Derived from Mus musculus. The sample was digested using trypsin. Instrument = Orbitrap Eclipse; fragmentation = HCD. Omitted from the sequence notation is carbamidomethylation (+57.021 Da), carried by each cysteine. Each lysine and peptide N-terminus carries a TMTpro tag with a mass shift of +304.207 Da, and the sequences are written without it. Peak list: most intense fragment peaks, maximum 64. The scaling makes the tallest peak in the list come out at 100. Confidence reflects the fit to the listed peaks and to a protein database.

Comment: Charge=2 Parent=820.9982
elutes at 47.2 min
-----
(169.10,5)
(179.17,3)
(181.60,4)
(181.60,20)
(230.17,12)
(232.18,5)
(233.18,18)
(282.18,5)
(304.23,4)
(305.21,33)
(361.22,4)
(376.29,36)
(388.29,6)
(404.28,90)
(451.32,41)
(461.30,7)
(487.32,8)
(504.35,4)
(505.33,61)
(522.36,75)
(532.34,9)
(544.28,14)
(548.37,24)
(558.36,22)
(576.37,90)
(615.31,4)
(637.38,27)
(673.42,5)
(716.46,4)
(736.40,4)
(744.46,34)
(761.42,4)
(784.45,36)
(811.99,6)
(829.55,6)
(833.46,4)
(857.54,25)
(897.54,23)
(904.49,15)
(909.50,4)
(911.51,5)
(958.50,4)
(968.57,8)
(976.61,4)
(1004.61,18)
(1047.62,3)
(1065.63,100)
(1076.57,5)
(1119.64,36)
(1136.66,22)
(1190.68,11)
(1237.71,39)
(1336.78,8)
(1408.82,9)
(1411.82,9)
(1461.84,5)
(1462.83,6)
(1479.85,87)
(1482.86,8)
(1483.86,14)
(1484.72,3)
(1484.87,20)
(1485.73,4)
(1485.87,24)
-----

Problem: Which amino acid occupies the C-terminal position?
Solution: Lysine, K.

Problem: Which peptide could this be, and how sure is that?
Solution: VTAPALFDAK
Match probability: 0.99

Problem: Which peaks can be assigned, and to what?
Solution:
y_7: 1065.63
b_1: 404.28
b_3: 576.37
y_2: 522.36
b_2: 505.33
y_1: 451.32
y_9: 1237.71
y_4: 784.45
a_1: 376.29
b_8: 1119.64
b_5: 744.46
cleaved tag: 305.21
y_3: 637.38
b_6: 857.54
a_3: 548.37
y_5: 897.54
y_8: 1136.66
b_3-H2O: 558.36
b_7: 1004.61
internal PALFD: 544.28
b_9: 1190.68
y_6: 968.57
b_2-H2O: 487.32
a_6: 829.55
prec-H2O²⁺: 811.99
internal PAL: 282.18
internal AP: 169.10
b_4: 673.42
internal PALFDA: 615.31
y_2-H2O: 504.35
a_7: 976.61
a_5: 716.46
y_7-H2O: 1047.62

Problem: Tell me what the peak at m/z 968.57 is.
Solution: You are looking at y_6 at m/z 968.57, which corresponds to the last 6 residues (ALFDAK), charge 1+.

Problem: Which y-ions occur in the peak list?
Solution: y1, y2, y3, y4, y5, y6, y7, y8 and y9.

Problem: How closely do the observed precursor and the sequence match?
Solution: Error in ppm: +1.5 (calculated m/z 820.9970).